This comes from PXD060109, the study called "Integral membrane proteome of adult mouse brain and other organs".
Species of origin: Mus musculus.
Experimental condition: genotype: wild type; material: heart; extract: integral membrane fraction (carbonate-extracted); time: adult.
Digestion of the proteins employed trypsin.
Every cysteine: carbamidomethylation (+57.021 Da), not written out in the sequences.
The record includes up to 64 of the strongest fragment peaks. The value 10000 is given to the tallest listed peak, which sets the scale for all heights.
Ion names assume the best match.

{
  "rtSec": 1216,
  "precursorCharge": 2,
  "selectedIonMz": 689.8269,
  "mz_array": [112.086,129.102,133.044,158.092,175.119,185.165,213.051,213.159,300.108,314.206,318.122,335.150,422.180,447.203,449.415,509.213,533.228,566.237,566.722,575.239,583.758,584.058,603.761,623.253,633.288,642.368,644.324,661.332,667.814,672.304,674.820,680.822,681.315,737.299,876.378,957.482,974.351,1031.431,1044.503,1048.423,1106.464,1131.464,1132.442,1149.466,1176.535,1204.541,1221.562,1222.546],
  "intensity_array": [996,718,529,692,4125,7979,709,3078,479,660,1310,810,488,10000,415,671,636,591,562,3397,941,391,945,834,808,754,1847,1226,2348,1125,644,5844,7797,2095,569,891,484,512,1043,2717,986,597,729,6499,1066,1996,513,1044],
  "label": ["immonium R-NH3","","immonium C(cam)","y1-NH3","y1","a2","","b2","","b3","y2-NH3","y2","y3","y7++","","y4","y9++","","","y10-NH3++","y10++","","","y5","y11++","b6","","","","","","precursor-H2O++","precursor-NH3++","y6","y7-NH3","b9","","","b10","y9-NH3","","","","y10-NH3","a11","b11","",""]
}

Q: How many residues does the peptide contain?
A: A total of 12 residues.

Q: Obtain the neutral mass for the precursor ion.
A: Using (m/z − 1.00728) × 2, the mass is 1377.639 Da.

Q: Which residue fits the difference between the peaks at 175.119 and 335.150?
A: Difference 160.031, in line with cysteine (C) with carbamidomethylation (residue mass 160.031).

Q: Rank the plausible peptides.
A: LVTGDRNNSSCR
Estimated probability: 99%
Close rivals: none in contention

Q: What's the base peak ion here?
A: m/z 447.203 corresponds to y7++, i.e. the last 7 residues (RNNSSCR), charge 2+.

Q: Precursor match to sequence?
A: The expected m/z is 689.8282, making the error -1.9 ppm.